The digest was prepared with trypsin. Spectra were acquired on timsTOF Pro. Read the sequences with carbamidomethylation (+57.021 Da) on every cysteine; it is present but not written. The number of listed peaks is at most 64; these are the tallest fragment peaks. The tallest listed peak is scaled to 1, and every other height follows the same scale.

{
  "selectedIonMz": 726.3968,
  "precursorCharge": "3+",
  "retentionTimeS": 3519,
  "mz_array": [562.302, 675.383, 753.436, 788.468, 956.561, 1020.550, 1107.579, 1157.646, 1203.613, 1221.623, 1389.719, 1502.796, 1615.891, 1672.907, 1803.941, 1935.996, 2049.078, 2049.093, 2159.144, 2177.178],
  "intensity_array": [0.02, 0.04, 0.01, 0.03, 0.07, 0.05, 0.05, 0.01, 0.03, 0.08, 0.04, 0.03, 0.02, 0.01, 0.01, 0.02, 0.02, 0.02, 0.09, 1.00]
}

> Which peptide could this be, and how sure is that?
KLGQVVEHESNPAILGMINK
Est. probability: 99%

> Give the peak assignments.
562.30 → y5
675.38 → y6
788.47 → y7
956.56 → y9
1157.65 → y11
1936.00 → y18
2049.08 → y19
1020.55 → b9
1107.58 → b10
1221.62 → b11
1389.72 → b13
1502.80 → b14
1615.89 → b15
1672.91 → b16
1803.94 → b17
1203.61 → b11-H2O
2177.18 → parent